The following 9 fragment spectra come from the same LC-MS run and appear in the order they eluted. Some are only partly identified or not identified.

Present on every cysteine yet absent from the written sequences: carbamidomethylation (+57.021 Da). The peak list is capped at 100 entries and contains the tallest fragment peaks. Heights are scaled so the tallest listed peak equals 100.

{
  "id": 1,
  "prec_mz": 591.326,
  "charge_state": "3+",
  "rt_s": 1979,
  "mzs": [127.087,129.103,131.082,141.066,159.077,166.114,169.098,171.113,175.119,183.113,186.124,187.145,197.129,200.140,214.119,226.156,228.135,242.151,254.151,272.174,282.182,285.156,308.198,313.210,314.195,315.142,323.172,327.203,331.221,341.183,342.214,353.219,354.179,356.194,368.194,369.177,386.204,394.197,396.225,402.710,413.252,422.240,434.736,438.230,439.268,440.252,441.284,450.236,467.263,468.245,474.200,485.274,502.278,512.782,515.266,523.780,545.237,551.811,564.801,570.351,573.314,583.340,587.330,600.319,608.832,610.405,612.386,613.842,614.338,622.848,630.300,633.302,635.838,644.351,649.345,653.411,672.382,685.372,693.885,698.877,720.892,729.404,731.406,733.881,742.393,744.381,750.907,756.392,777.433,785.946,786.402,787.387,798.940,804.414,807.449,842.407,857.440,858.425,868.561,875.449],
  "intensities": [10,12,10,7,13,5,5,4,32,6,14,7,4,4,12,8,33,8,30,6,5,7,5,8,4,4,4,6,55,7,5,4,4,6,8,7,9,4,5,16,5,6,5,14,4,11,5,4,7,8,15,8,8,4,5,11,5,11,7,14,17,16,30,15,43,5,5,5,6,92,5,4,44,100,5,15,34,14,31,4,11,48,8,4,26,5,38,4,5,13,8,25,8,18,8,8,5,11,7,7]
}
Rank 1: GTLNVAAVK[Carbamyl]APGFGDRR
Confidence: highly likely, 85%
Lower-ranked matches: anything else - less likely, 15%
Monoisotopic mass: 1770.9489 Da
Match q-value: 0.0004
Source protein: Chaperonin GroEL (groEL, A0A0S4KTZ1)
Position in protein: 268-284
Observed mass: 1770.956 Da
Fragment ions: 175.12 = y1 | 331.22 = y2 | 166.11 = y2++ | 804.41 = y7 | 402.71 = y7++ | 875.45 = y8 | 438.23 = y8++ | 523.78 = y9++ | 573.31 = y10++ | 608.83 = y11++ | 644.35 = y12++ | 693.89 = y13++ | 750.91 = y14++ | 807.45 = y15++ | 159.08 = b2 | 386.20 = b4 | 485.27 = b5 | 313.21 = y2-H2O | 314.20 = y2-NH3 | 786.40 = y7-H2O | 787.39 = y7-NH3 | 394.20 = y7-NH3++ | 857.44 = y8-H2O | 858.43 = y8-NH3 | 515.27 = y9-NH3++ | 564.80 = y10-NH3++ | 600.32 = y11-NH3++ | 635.84 = y12-NH3++ | 685.37 = y13-NH3++ | 742.39 = y14-NH3++ | 798.94 = y15-NH3++ | 141.07 = b2-H2O | 254.15 = b3-H2O | 368.19 = b4-H2O | 369.18 = b4-NH3 | 467.26 = b5-H2O | 468.25 = b5-NH3 | 131.08 = a2 | 169.10 = internal AP | 171.11 = internal VA | 186.12 = internal NV-CO | 200.14 = internal LN-CO | 214.12 = internal NV | 228.14 = internal LN | 242.15 = internal VAA | 285.16 = internal NVA | 327.20 = internal LNV | 342.21 = internal AVK[Carbamyl] | 356.19 = internal NVAA | 413.25 = internal AAVK[Carbamyl] | 439.27 = internal VK[Carbamyl]AP | 474.20 = internal PGFGD | 630.30 = internal PGFGDR

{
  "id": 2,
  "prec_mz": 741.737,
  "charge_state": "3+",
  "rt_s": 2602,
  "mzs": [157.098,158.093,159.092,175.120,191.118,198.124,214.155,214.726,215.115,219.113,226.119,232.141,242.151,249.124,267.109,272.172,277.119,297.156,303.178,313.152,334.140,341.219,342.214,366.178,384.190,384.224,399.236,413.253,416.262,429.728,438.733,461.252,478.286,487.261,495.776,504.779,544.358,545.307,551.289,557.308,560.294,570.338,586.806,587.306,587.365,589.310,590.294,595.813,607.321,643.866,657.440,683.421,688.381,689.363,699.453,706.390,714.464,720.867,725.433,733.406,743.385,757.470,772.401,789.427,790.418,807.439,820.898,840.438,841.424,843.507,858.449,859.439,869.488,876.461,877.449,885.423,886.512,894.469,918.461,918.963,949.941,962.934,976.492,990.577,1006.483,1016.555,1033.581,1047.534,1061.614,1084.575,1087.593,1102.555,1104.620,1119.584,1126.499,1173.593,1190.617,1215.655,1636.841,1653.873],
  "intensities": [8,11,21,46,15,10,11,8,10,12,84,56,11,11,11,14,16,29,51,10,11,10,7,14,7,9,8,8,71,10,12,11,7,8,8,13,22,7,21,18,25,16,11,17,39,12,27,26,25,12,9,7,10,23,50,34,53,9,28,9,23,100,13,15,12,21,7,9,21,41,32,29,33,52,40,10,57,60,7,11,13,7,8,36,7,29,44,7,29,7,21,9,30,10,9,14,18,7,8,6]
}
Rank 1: QLVHEVTSPQAFEGLK[Carbamyl]LAGR
Confidence: highly likely, 90%
Monoisotopic mass: 2222.1808 Da
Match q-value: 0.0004
Source protein: 3-isopropylmalate dehydratase large subunit (leuC, A0A0S4KPT5)
Position in protein: 31-50
Observed mass: 2222.189 Da
Fragment ions: 175.12 = y1 | 232.14 = y2 | 303.18 = y3 | 416.26 = y4 | 587.37 = y5 | 757.47 = y7 | 886.51 = y8 | 1033.58 = y9 | 1104.62 = y10 | 242.15 = b2 | 341.22 = b3 | 607.32 = b5 | 706.39 = b6 | 807.44 = b7 | 894.47 = b8 | 1119.58 = b10 | 560.29 = b10++ | 1190.62 = b11 | 595.81 = b11++ | 1636.84 = b15 | 158.09 = y1-NH3 | 215.12 = y2-NH3 | 399.24 = y4-NH3 | 570.34 = y5-NH3 | 683.42 = y6-NH3 | 342.21 = y6-NH3++ | 869.49 = y8-NH3 | 1016.56 = y9-NH3 | 1087.59 = y10-NH3 | 1215.66 = y11-NH3 | 461.25 = b4-NH3 | 589.31 = b5-H2O | 590.29 = b5-NH3 | 688.38 = b6-H2O | 689.36 = b6-NH3 | 789.43 = b7-H2O | 790.42 = b7-NH3 | 876.46 = b8-H2O | 877.45 = b8-NH3 | 438.73 = b8-H2O++ | 487.26 = b9-H2O++ | 1102.56 = b10-NH3 | 551.29 = b10-H2O++ | 1173.59 = b11-NH3 | 586.81 = b11-H2O++ | 587.31 = b11-NH3++ | 214.16 = a2 | 191.12 = internal AF-CO | 198.12 = internal PQ-CO | 219.11 = internal AF | 226.12 = internal PQ | 249.12 = internal FE-CO | 267.11 = internal HE | 277.12 = internal FE | 297.16 = internal PQA | 313.15 = internal SPQ | 334.14 = internal FEG | 366.18 = internal VHE | 384.19 = internal SPQA | 413.25 = internal K[Carbamyl]LAG

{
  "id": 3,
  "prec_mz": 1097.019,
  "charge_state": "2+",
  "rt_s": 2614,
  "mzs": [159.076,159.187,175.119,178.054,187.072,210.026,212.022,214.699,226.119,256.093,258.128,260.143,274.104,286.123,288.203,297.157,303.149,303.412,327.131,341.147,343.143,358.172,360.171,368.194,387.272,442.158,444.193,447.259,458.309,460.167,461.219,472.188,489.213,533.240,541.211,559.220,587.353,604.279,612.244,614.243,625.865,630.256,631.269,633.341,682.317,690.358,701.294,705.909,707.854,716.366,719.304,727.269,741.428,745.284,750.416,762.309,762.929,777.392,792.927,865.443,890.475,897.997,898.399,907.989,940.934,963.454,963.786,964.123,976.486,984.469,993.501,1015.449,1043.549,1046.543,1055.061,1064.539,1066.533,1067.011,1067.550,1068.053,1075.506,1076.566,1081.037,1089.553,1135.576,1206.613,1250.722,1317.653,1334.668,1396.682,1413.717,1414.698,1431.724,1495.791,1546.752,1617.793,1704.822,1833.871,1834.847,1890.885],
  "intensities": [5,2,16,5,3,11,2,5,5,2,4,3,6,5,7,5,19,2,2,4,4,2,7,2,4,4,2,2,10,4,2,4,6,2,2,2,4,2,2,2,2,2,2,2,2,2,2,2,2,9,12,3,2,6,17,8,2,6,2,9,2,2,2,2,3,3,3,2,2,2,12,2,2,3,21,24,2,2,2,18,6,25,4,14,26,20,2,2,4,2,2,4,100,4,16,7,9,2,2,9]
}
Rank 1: MK[Carbamyl]GESADPQAAAQDYEAVLR
Confidence: highly likely, 85%
Lower-ranked matches: anything else - less likely, 15%
Monoisotopic mass: 2192.0168 Da
Source protein: 6-phosphogluconolactonase (pgl, A0A0S4KRE6)
Position in protein: 109-128
Observed mass: 2192.023 Da
Fragment ions: 175.12 = y1 | 288.20 = y2 | 387.27 = y3 | 458.31 = y4 | 587.35 = y5 | 750.42 = y6 | 865.44 = y7 | 993.50 = y8 | 1064.54 = y9 | 1135.58 = y10 | 1206.61 = y11 | 1334.67 = y12 | 1431.72 = y13 | 716.37 = y13++ | 1546.75 = y14 | 1617.79 = y15 | 1704.82 = y16 | 1833.87 = y17 | 1890.89 = y18 | 303.15 = b2 | 360.17 = b3 | 489.21 = b4 | 762.31 = b7 | 1317.65 = y12-NH3 | 1413.72 = y13-H2O | 1414.70 = y13-NH3 | 707.85 = y13-NH3++ | 286.12 = b2-NH3 | 343.14 = b3-NH3 | 472.19 = b4-NH3 | 559.22 = b5-NH3 | 630.26 = b6-NH3 | 745.28 = b7-NH3 | 461.22 = a4 | 159.08 = internal SA | 187.07 = internal GE | 226.12 = internal PQ | 256.09 = internal GES-H2O | 274.10 = internal GES | 297.16 = internal PQA | 341.15 = internal DPQ | 358.17 = internal K[Carbamyl]GE | 368.19 = internal PQAA

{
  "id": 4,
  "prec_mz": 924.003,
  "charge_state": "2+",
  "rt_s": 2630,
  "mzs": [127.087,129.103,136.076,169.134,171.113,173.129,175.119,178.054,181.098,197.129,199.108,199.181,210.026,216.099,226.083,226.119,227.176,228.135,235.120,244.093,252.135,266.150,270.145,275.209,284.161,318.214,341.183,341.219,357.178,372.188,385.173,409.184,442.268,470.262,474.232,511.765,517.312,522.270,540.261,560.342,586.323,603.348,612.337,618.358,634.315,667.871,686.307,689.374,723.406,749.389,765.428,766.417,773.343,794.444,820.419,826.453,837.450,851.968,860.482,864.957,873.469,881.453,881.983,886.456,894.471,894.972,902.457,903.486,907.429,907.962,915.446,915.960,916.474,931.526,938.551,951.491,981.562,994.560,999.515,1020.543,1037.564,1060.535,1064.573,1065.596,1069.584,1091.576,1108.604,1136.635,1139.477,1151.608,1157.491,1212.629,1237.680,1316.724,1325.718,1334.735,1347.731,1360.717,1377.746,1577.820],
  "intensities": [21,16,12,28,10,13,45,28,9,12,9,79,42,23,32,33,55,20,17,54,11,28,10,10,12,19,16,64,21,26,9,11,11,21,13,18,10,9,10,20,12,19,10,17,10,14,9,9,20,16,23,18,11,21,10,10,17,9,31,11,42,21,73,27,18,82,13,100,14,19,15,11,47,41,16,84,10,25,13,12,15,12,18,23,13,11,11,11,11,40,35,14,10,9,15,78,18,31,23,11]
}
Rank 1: no peptide assigned
Observed mass: 1845.991 Da

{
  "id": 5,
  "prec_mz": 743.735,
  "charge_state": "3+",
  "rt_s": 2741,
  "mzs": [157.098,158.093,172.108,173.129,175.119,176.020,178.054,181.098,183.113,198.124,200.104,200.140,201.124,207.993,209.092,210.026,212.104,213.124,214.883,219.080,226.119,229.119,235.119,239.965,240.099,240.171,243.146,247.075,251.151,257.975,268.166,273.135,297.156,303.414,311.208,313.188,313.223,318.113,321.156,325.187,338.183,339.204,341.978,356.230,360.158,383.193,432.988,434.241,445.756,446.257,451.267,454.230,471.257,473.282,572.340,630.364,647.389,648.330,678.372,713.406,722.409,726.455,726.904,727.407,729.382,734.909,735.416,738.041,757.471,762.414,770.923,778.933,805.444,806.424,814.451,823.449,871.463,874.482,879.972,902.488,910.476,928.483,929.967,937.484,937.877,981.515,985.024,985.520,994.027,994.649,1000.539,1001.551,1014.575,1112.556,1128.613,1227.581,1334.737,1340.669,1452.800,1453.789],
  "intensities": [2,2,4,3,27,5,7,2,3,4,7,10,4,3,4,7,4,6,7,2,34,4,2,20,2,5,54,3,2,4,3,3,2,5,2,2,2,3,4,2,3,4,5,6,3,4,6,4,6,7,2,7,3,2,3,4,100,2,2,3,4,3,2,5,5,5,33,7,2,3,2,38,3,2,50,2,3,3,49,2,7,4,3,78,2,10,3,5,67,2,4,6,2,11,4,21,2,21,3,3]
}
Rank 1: AK[Carbamyl]IDMASPNINLRDPVLYR
Confidence: highly likely, 90%
Monoisotopic mass: 2228.1736 Da
Source protein: Glutamine--tRNA ligase (glnS, A0A0S4KQM0)
Position in protein: 178-196
Observed mass: 2228.183 Da
Fragment ions: 175.12 = y1 | 338.18 = y2 | 451.27 = y3 | 647.39 = y5 | 762.41 = y6 | 735.42 = y12++ | 778.93 = y13++ | 814.45 = y14++ | 879.97 = y15++ | 937.48 = y16++ | 994.03 = y17++ | 243.15 = b2 | 356.23 = b3 | 471.26 = b4 | 158.09 = y1-NH3 | 321.16 = y2-NH3 | 434.24 = y3-NH3 | 630.36 = y5-NH3 | 1014.58 = y8-NH3 | 1128.61 = y9-NH3 | 678.37 = y11-NH3++ | 1452.80 = y12-NH3 | 726.90 = y12-NH3++ | 805.44 = y14-H2O++ | 871.46 = y15-NH3++ | 928.48 = y16-H2O++ | 985.02 = y17-H2O++ | 985.52 = y17-NH3++ | 226.12 = b2-NH3 | 339.20 = b3-NH3 | 454.23 = b4-NH3 | 201.12 = internal ID-CO | 212.10 = internal PN | 219.08 = internal DM-CO | 229.12 = internal ID | 247.08 = internal DM | 318.11 = internal DMA | 325.19 = internal PNI | 360.16 = internal IDM

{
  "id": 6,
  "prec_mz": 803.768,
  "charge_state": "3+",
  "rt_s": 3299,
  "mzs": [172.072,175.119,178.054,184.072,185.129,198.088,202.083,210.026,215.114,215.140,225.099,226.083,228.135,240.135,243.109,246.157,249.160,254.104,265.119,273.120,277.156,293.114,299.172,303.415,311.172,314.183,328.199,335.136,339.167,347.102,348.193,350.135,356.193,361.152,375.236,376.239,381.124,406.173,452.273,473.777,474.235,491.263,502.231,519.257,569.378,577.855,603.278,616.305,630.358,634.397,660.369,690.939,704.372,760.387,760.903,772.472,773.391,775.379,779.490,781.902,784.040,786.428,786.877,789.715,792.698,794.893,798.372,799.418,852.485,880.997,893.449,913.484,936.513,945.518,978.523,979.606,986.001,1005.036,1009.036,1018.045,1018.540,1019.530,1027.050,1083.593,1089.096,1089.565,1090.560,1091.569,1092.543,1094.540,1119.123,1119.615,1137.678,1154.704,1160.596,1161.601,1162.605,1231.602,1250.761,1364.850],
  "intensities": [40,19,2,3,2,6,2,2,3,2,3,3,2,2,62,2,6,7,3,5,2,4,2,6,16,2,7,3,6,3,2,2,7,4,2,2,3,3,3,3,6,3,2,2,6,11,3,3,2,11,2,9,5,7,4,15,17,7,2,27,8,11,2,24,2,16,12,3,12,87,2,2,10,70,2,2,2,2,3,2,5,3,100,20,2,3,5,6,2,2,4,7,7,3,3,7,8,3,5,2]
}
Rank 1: GNALYEGCYLLGTSIARPLIAR at M+1
Confidence: almost certain, 99%
Monoisotopic mass: 2407.2682 Da
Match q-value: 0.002
Source protein: Argininosuccinate synthase (argG, A0A0S4KP38)
Position in protein: 82-103
Observed mass: 2408.282 Da (M+1 peak)
Fragment ions: 175.12 = y1 | 246.16 = y2 | 569.38 = y5 | 1154.70 = y11 | 577.86 = y11++ | 634.40 = y12++ | 690.94 = y13++ | 772.47 = y14++ | 852.49 = y15++ | 881.00 = y16++ | 945.52 = y17++ | 1027.05 = y18++ | 1083.59 = y19++ | 172.07 = b2 | 243.11 = b3 | 356.19 = b4 | 519.26 = b5 | 779.49 = y7-NH3 | 979.61 = y9-NH3 | 1137.68 = y11-NH3 | 1250.76 = y12-NH3 | 936.51 = y17-H2O++ | 1018.05 = y18-H2O++ | 1018.54 = y18-NH3++ | 225.10 = b3-H2O | 226.08 = b3-NH3 | 339.17 = b4-NH3 | 502.23 = b5-NH3 | 215.11 = a3 | 328.20 = a4 | 491.26 = a5 | 185.13 = internal AL | 249.16 = internal LY-CO | 265.12 = internal YE-CO | 277.16 = internal LY | 293.11 = internal YE | 299.17 = internal NAL | 347.10 = internal EGC | 348.19 = internal ALY | 350.14 = internal YEG | 381.12 = internal GCY

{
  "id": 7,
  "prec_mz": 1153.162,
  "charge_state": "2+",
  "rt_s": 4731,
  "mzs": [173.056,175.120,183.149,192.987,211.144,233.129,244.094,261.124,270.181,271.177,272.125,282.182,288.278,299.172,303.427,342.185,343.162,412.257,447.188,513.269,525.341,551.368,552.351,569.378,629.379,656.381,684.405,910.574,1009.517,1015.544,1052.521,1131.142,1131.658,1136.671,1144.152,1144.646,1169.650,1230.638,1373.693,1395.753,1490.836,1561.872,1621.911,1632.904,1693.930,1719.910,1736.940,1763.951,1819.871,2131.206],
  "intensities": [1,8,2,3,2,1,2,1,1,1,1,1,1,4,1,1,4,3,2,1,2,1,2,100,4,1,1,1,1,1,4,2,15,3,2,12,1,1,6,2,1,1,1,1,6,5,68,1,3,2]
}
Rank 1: [Carbamyl]-VGVILMAATNRPEILDPALLR
Confidence: less likely, 35%
Lower-ranked matches: anything else - more likely than not, 65%
Observed mass: 2304.309 Da
Fragment ions: 175.12 = y1 | 569.38 = y5 | 684.41 = y6 | 910.57 = y8 | 1136.67 = y10 | 299.17 = b3 | 412.26 = b4 | 525.34 = b5 | 656.38 = b6 | 1169.65 = b11 | 1395.75 = b13 | 1621.91 = b15 | 1736.94 = b16 | 2131.21 = b20 | 552.35 = y5-NH3 | 1561.87 = y14-NH3 | 1632.90 = y15-NH3 | 1763.95 = y16-NH3 | 1719.91 = b16-NH3 | 271.18 = a3 | 1144.15 = prec-H2O++ | 1144.65 = prec-NH3++ | 270.18 = internal GVI | 282.18 = internal PAL

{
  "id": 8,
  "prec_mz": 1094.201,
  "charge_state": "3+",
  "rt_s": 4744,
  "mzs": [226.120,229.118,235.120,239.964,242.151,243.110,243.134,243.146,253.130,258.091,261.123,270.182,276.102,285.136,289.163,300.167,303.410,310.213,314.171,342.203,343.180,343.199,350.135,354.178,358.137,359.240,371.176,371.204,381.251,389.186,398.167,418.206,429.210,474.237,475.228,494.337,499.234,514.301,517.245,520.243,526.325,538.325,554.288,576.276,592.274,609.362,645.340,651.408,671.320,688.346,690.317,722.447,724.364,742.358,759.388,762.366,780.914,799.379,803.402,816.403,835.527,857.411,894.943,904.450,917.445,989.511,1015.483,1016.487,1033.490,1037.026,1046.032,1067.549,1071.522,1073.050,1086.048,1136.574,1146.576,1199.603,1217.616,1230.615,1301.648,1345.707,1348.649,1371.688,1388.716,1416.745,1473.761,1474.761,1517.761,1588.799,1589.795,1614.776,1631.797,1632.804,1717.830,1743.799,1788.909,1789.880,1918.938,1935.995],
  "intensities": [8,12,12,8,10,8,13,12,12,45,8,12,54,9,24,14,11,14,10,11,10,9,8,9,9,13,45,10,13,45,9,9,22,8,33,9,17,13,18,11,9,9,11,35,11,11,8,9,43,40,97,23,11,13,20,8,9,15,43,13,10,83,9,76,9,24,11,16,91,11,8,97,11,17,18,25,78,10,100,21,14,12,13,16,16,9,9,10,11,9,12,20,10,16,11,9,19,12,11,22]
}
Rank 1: LDIPVIAILDSNCDPDDIAYPIPGNDDAIR
Confidence: highly likely, 90%
Monoisotopic mass: 3279.5969 Da
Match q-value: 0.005
Source protein: Small ribosomal subunit protein uS2 (rpsB, A0A0S4KY60)
Position in protein: 179-208
Observed mass: 3279.581 Da
Fragment ions: 359.24 = y3 | 857.41 = y8 | 429.21 = y8++ | 1067.55 = y10 | 1230.62 = y11 | 1301.65 = y12 | 229.12 = b2 | 342.20 = b3 | 538.33 = b5 | 651.41 = b6 | 722.45 = b7 | 835.53 = b8

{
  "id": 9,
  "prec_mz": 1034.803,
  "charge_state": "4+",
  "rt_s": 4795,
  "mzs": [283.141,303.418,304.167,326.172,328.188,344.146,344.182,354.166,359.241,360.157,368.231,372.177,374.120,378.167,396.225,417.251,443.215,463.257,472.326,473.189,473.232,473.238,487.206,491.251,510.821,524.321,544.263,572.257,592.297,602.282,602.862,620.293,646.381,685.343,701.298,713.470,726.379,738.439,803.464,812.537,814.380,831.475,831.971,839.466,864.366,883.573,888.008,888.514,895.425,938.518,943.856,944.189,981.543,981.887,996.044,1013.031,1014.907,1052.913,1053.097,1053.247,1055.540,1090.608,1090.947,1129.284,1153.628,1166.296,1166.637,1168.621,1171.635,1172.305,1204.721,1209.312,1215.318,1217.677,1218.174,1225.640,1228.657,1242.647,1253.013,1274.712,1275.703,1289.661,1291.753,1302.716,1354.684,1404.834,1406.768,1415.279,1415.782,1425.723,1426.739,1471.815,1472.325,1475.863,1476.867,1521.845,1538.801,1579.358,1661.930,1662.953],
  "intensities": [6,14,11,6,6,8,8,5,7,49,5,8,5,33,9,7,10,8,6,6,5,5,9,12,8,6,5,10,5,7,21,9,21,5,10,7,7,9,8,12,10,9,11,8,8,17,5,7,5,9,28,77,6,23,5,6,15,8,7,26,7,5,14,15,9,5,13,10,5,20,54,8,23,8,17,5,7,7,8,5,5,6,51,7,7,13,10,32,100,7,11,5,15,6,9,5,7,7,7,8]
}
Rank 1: FTELEEDIDVLPQGIKSDISELGEAISPSHAVQILLAR at M+3
Confidence: almost certain, 98%
Monoisotopic mass: 4132.1580 Da
Source protein: Putative ABC-type transport system, ATPase and permease component (NITINOP_0489, A0A0S4KQ57)
Position in protein: 458-495
Observed mass: 4135.183 Da (M+3 peak)
Fragment ions: 359.24 = y3 | 472.33 = y4 | 713.47 = y6 | 812.54 = y7 | 883.57 = y8 | 510.82 = y9++ | 1204.72 = y11 | 602.86 = y11++ | 1291.75 = y12 | 646.38 = y12++ | 1404.83 = y13 | 1475.86 = y14 | 738.44 = y14++ | 1661.93 = y16 | 831.48 = y16++ | 888.01 = y17++ | 996.04 = y19++ | 1153.63 = y22++ | 1217.68 = y23++ | 1302.72 = y25++ | 1415.28 = y27++ | 943.86 = y27+++ | 1471.82 = y28++ | 981.54 = y28+++ | 1052.91 = y30+++ | 1090.61 = y31+++ | 378.17 = b3 | 491.25 = b4 | 620.29 = b5 | 864.37 = b7 | 1274.71 = y12-NH3 | 1406.77 = y27-NH3++ | 360.16 = b3-H2O | 473.24 = b4-H2O | 602.28 = b5-H2O | 463.26 = a4 | 592.30 = a5 | 283.14 = internal PQG | 326.17 = internal TEL-H2O | 328.19 = internal IDV | 344.15 = internal DID | 344.18 = internal TEL | 354.17 = internal ELE-H2O | 372.18 = internal ELE | 374.12 = internal EED | 396.23 = internal LPQG | 443.22 = internal DIDV | 473.19 = internal EDID | 487.21 = internal LEED | 524.32 = internal PQGIK | 831.97 = y16++ isotope | 888.51 = y17++ isotope | 944.19 = y27+++ isotope | 1053.25 = y30+++ isotope | 1090.95 = y31+++ isotope | 1218.17 = y23++ isotope | 1415.78 = y27++ isotope | 1472.33 = y28++ isotope | 1476.87 = y14 isotope

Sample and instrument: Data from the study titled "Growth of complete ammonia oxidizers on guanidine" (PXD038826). Derived from Candidatus Nitrospira inopinata. Proteomics of the comammox bacterium Nitrospira inopinata grown on guanidine or ammonium as sole substrate. The design compares protein expression between the two substrate treatments, with replicate cultures. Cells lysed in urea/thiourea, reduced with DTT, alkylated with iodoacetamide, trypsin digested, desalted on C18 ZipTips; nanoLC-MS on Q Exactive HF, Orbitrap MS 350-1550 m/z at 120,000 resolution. Cleaved with trypsin. Acquisition details: instrument Q Exactive HF, fragmentation HCD.